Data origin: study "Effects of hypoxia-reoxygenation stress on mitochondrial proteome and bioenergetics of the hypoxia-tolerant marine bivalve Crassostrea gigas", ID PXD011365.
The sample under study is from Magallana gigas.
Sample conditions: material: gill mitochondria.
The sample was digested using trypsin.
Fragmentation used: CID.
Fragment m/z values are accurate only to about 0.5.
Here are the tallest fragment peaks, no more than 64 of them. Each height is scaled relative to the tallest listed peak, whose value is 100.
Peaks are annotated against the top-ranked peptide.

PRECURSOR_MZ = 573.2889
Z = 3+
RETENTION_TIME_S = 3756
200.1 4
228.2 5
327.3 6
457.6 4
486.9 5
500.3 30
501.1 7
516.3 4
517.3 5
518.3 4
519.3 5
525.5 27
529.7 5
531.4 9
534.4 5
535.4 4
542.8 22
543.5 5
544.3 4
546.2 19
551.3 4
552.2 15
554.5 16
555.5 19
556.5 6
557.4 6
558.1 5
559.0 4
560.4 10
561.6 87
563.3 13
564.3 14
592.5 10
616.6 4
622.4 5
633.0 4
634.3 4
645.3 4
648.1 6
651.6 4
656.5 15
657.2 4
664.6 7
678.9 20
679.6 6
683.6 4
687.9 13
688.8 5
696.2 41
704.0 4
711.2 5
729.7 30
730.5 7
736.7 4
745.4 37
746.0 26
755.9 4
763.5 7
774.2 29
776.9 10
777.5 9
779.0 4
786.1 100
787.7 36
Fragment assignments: 525.5 -> y(13)+++; 542.8 -> y(9)++; 554.5 -> y(14)+++; 592.5 -> y(10)++ or b(11)++; 634.3 -> b(6)+; 656.5 -> b(12)++ or y(11)++; 729.7 -> y(12)++; 763.5 -> y(6)+; 777.5 -> b(14)-H2O++; 786.1 -> b(14)++; 787.7 -> y(13)++
Candidate peptides: {"GSDM[Oxidation]QVGTYVEKLFK": 0.99}
Molecular formula: C76H120N18O25S; Theoretical neutral mass: 1716.8393 Da; Precursor mass error: +3.3 ppm; Observed mass: 1716.845 Da